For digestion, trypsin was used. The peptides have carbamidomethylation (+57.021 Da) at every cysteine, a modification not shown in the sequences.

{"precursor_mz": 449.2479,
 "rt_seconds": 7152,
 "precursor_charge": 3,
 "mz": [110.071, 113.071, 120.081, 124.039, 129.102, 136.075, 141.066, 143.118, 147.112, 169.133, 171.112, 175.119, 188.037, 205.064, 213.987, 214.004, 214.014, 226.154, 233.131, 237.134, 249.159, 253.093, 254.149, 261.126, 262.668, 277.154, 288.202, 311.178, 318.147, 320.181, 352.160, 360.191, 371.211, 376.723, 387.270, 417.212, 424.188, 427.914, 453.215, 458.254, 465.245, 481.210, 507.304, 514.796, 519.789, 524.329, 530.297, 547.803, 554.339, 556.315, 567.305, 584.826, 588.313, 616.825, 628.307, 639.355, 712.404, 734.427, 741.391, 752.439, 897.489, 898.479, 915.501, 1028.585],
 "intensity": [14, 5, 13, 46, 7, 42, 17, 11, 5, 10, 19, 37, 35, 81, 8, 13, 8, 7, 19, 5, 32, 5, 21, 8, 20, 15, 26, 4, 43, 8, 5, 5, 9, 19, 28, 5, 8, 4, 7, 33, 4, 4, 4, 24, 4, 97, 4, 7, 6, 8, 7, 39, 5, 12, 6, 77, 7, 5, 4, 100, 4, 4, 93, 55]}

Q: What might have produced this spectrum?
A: IGM(ox)LYLDHVLR (99%)

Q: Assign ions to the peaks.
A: 110.071 is imm. H, 136.075 is imm. Y, 143.118 is a2, 171.112 is b2, 175.119 is y1, 205.064 is internal GM(ox), 233.131 is internal M(ox)L-CO, 237.134 is internal HV, 249.159 is internal LY-CO, 253.093 is internal DH, 254.149 is b3-CH4SO, 261.126 is internal M(ox)L, 262.668 is y4^2, 277.154 is internal LY, 288.202 is y2, 311.178 is y5-H2O^2, 318.147 is b3, 320.181 is y5^2, 352.160 is internal DHV, 376.723 is y6^2, 387.270 is y3, 424.188 is internal M(ox)LY, 427.914 is p-CH4SO^3, 458.254 is y7^2, 465.245 is internal LDHV, 481.210 is internal GM(ox)LY, 507.304 is y4-NH3, 514.796 is y8^2, 524.329 is y4, 530.297 is b5-CH4SO, 556.315 is y9-CH4SO^2, 584.826 is y10-CH4SO^2, 588.313 is y9^2, 616.825 is y10^2, 639.355 is y5, 734.427 is y6-H2O, 752.439 is y6, 897.489 is y7-H2O, 898.479 is y7-NH3, 915.501 is y7, 1028.585 is y8

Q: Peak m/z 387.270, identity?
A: The m/z 387.270 peak is y3, meaning the last 3 residues (VLR), charge 1+.

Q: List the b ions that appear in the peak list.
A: b2 and b3.

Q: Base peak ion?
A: The annotation at m/z 752.439 is y6, which stands for the last 6 residues (LDHVLR), charge 1+.